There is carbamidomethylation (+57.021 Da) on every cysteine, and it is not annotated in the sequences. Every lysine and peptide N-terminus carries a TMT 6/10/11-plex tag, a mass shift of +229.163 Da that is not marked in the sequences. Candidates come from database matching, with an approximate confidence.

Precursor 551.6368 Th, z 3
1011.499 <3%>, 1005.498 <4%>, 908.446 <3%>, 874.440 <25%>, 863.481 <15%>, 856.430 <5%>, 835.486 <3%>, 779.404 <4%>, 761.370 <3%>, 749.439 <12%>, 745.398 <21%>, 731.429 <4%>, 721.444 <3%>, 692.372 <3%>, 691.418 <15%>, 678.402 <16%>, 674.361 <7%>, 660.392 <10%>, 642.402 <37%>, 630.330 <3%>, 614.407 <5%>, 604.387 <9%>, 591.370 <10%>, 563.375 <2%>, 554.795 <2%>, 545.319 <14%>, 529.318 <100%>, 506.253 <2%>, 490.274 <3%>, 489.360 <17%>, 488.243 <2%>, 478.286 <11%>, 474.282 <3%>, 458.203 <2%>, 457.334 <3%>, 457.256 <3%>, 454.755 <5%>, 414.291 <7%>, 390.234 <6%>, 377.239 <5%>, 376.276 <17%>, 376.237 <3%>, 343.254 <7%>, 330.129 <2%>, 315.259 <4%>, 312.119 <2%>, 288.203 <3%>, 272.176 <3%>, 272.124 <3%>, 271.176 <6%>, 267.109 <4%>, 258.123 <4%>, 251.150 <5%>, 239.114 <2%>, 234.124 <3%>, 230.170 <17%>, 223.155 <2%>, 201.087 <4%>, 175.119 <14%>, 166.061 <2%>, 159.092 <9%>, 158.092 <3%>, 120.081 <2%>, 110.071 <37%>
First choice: LADLHEAEAWIR
Conf.: 99%
Bonds covered: 11 of 11 | Specificity: one end was not made by the enzyme
Peak identities:
ion	m/z
H immonium	110.071
y1-NH3	158.092
W immonium	159.092
y1	175.119
int EA	201.087
int LH-CO	223.155
whole tag	230.170
int HE-CO	239.114
int LH	251.150
int AW	258.123
int HE	267.109
y2-NH3	271.176
int AEA	272.124
y2	288.203
int EAE-H2O	312.119
a1	315.259
int EAE	330.129
b1	343.254
b5++	390.234
b2	414.291
b6++	454.755
y3-NH3	457.256
int AEAW	458.203
y3	474.282
b7++	490.274
y8++	506.253
b3	529.318
y4	545.319
b8++	554.795
a4	614.407
b4	642.402
y5	674.361
y6	745.398
y7-H2O	856.430
y7	874.440
y8	1011.499

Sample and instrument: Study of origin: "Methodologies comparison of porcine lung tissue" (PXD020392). Sample origin: Sus scrofa domesticus. Experimental condition: material: lung tissue; tmt mix: control and hydrogen sulfide inhalation lung samples; fraction: fraction 4. The enzyme used for digestion was trypsin. Fragmentation was carried out by HCD, with Orbitrap Fusion Lumos as the instrument.